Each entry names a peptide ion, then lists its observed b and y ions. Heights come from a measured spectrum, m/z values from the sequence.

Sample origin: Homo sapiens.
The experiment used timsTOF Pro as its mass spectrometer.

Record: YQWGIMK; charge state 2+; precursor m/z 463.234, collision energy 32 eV
278.153(100.0) y2
391.237(70.8) y3
448.259(53.6) y4
634.338(26.8) y5
762.397(51.2) y6

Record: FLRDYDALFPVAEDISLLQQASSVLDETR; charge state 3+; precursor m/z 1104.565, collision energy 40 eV
276.167(66.9) y2
405.209(58.9) y3
520.236(35.5) y4
617.307(89.5) y11 2+
633.320(58.1) y5
819.421(57.3) y7
881.415(54.8) b7
906.453(46.8) y8
977.490(100.0) y9
983.501(66.1) b17 2+
994.499(63.7) b8
1040.043(59.7) b18 2+
1105.548(46.8) y10
1141.568(44.4) b9
1203.621(74.2) b21 2+
1233.607(10.5) y11
1290.653(17.7) b23 2+
1346.691(22.6) y12
1396.729(39.5) b25 2+
1518.764(71.8) b27 2+

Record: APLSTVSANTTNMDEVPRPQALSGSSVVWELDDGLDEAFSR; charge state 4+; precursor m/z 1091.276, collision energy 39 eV
262.151(83.3) y2
409.219(57.9) y3
470.261(89.2) b5
480.257(44.1) y4
569.329(77.4) b6
609.299(70.6) y5
656.361(52.9) b7
724.326(100.0) y6
776.849(72.6) y13 2+
826.384(93.1) y14 2+
894.432(77.4) y8
962.950(46.1) y17 2+
991.461(64.7) y18 2+
1009.458(57.9) y9
1055.515(85.3) b20 2+
1091.034(98.0) b21 2+
1124.485(70.6) y10
1147.576(67.6) b22 2+
1237.570(64.7) y11
1366.612(18.6) y12
1405.703(54.9) b28 2+

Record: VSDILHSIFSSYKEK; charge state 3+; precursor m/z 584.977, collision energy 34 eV
404.250(69.3) y3
567.314(26.7) y4
613.314(99.0) y10 2+
654.346(45.6) y5
741.378(20.8) y6
827.428(46.5) y14 2+
888.446(100.0) y7
1001.530(64.4) y8
1088.562(40.6) y9
1225.621(12.9) y10

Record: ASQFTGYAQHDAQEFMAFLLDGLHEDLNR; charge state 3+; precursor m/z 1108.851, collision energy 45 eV
392.191(59.8) y6 2+
402.246(58.9) y3
434.203(59.8) b4
592.273(59.8) b6
783.374(27.7) y6
841.366(28.6) b15 2+
953.480(55.4) y8
1015.939(100.0) b18 2+
1072.481(63.4) b19 2+
1294.675(20.5) y11
1405.613(37.5) b13

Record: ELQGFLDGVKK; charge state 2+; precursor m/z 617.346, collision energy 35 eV
431.298(63.6) y4
546.325(42.6) y5
659.409(51.2) y6
806.477(13.6) y7
863.499(100.0) y8
991.557(24.1) y9
1104.641(62.4) y10

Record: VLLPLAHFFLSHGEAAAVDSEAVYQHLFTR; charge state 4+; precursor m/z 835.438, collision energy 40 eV
326.244(57.1) b3
536.319(39.3) y4
576.352(35.7) b10 2+
673.378(60.0) y5
852.467(57.9) b16 2+
937.520(71.4) b18 2+
964.500(25.7) y7
982.479(27.1) y18 2+
1051.009(6.4) y19 2+
1103.071(100.0) b21 2+

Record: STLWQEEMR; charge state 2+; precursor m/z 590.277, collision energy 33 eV
435.202(59.5) y3
488.250(45.9) b4
564.245(67.6) y4
616.309(40.6) b5
692.303(87.4) y5
878.383(100.0) y6
991.467(43.2) y7